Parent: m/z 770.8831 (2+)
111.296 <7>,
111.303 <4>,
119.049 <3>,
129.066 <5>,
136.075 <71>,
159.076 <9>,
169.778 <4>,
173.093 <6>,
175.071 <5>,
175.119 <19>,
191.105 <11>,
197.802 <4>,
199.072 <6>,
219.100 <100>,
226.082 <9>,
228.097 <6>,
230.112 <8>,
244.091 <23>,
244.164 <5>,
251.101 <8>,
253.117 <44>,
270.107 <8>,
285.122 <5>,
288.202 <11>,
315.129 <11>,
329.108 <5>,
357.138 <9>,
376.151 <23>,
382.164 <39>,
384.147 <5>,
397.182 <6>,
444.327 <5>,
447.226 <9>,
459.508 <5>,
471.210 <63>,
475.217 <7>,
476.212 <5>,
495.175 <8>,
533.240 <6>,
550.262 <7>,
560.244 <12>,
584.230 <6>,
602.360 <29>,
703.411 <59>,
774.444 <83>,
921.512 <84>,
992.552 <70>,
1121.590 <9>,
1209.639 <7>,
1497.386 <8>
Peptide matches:
  SSSASEAFATSNILR: 99%
PTMs: none
Error: -0.8 ppm
Matched intensity: 43%
Bonds covered: 9 of 14
Protein match: Ventral anterior homeobox 2 (VAX2, Q9UIW0)
Residues: 170-184
Organism: Homo sapiens
Observed mass: 1539.752 Da
Explained peaks: 159.076 is SA internal, 173.093 is AT internal, 175.071 is b2, 175.119 is y1, 244.091 is b3-H2O, 288.202 is y2, 315.129 is b4-H2O, 602.360 is y5, 703.411 is y6, 774.444 is y7, 921.512 is y8, 992.552 is y9, 1121.590 is y10

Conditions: Species sampled: Homo sapiens. Precursor fragmentation: HCD.